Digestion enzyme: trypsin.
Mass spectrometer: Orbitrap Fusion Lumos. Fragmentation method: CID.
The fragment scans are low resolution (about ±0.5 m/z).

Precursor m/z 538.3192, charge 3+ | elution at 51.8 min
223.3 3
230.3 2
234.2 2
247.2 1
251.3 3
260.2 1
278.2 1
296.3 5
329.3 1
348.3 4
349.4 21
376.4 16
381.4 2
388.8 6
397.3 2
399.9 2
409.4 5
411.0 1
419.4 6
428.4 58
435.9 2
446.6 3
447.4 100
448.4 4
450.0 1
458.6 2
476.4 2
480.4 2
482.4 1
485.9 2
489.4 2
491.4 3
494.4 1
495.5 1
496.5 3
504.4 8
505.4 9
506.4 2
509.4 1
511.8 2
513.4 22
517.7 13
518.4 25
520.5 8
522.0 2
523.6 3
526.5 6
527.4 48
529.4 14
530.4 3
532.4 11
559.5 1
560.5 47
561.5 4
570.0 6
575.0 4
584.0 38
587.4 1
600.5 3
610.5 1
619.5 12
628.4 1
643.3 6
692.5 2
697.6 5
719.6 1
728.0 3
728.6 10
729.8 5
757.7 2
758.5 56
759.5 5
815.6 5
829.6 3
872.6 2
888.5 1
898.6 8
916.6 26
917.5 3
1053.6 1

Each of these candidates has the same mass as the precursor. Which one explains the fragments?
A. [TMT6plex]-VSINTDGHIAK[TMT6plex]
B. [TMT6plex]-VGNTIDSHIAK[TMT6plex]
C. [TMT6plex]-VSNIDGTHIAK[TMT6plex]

Answer: C
Match counts for b and y ions: 14 for A, 15 for B and 18 for C.

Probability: 0.99
Matched peaks:
349.4,y4^2
376.4,y1
428.4,y6^2
447.4,y2
448.4,y2 iso1
513.4,b3-NH3
518.4,b8-H2O^2
527.4,b8^2
532.4,precursor-H2O^3
560.5,y3
561.5,y3 iso1
584.0,b9^2
619.5,b10^2
697.6,y4
758.5,b5
759.5,b5 iso1
815.6,b6
898.6,b7-H2O
916.6,b7
917.5,b7 iso1
1053.6,b8